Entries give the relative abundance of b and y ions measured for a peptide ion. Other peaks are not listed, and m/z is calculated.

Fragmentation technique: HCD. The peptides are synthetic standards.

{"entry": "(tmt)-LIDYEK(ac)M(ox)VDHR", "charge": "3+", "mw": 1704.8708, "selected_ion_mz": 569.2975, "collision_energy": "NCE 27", "peaks": {"156.593": [9.0, "y(2)^2"], "175.119": [24.0, "y(1)"], "214.106": [2.0, "y(3)^2"], "263.640": [5.0, "y(4)^2"], "312.178": [100.0, "y(2)"], "337.158": [13.0, "y(5)^2"], "343.254": [9.0, "b(1)"], "422.211": [36.0, "y(6)^2"], "427.205": [35.0, "y(3)"], "456.338": [12.0, "b(2)"], "486.732": [7.0, "y(7)^2"], "517.292": [23.0, "b(6)^2"], "526.273": [43.0, "y(4)"], "568.264": [17.0, "y(8)^2"], "571.365": [88.0, "b(3)"], "590.810": [9.0, "b(7)^2"], "673.309": [34.0, "y(5)"], "734.429": [33.0, "b(4)"], "766.387": [3.0, "b(10)^2"], "843.414": [14.0, "y(6)"], "863.471": [34.0, "b(5)"], "972.457": [2.0, "y(7)"], "1033.577": [9.0, "b(6)"], "1180.612": [1.0, "b(7)"], "1394.708": [1.0, "b(9)"]}}

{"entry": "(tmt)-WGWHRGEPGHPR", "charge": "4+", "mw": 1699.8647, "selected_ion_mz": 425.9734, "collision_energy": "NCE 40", "peaks": {"136.589": [2.0, "y(2)^2"], "175.119": [100.0, "y(1)"], "205.119": [4.0, "y(3)^2"], "272.172": [84.0, "y(2)"], "398.708": [2.0, "b(4)^2"], "409.231": [8.0, "y(3)"], "416.250": [10.0, "b(1)"], "453.239": [3.0, "y(8)^2"], "466.252": [16.0, "y(4)"], "473.271": [23.0, "b(2)"], "476.759": [4.0, "b(5)^2"], "505.270": [4.0, "b(6)^2"], "521.768": [5.0, "y(9)^2"], "563.305": [9.0, "y(5)"], "569.791": [17.0, "b(7)^2"], "618.317": [6.0, "b(8)^2"], "643.318": [4.0, "y(11)^2"], "646.828": [6.0, "b(9)^2"], "659.350": [9.0, "b(3)"], "796.409": [5.0, "b(4)"]}}

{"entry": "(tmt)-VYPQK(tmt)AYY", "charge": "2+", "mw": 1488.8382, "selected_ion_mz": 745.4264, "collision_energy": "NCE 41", "peaks": {"329.239": [100.0, "b(1)"], "345.145": [2.0, "y(2)"], "492.302": [67.0, "b(2)"], "537.839": [19.0, "b(5)^2"], "573.358": [8.0, "b(6)^2"], "589.355": [3.0, "b(3)"], "654.889": [3.0, "b(7)^2"], "717.413": [15.0, "b(4)"], "773.440": [26.0, "y(4)"], "901.498": [9.0, "y(5)"], "998.551": [59.0, "y(6)"], "1161.614": [16.0, "y(7)"]}}